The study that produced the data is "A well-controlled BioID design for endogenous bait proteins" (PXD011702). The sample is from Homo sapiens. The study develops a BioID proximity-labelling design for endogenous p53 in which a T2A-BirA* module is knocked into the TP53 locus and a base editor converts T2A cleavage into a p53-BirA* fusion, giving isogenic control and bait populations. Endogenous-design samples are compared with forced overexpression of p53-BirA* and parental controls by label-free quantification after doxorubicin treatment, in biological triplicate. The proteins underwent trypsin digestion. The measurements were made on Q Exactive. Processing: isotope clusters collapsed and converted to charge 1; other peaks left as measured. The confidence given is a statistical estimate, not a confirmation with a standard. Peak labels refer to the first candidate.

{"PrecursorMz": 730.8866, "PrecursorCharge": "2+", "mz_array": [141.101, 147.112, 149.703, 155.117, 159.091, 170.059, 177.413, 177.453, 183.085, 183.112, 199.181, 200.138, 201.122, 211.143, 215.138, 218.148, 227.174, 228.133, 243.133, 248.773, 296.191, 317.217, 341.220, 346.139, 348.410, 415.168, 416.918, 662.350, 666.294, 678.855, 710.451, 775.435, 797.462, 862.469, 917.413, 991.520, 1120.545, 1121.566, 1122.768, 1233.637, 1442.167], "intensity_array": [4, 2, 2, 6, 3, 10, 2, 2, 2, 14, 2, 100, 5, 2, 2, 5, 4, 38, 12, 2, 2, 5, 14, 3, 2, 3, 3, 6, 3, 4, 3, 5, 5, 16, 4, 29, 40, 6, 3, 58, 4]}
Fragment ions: 147.112: y1 | 218.148: y2 | 317.217: y3 | 662.350: y6 | 775.435: y7 | 862.469: y8 | 991.520: y9 | 1120.545: y10 | 1233.637: y11 | 228.133: b2 | 341.220: b3 | 201.122: y2-NH3 | 200.138: a2 | 199.181: int(IL-CO) | 215.138: int(LE-CO) | 227.174: int(IL) | 243.133: int(LE) | 346.139: int(LCE)
Potential peptides:
1. NILEESLCELVAK | 99%
Elemental formula: C63H109N15O22S
Calculated mass: 1459.7592 Da
Mass error: -0.4 ppm
Explained intensity: 79%
Bond coverage: 9 of 12
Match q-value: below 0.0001
Organism: Homo sapiens
Measured neutral mass: 1459.759 Da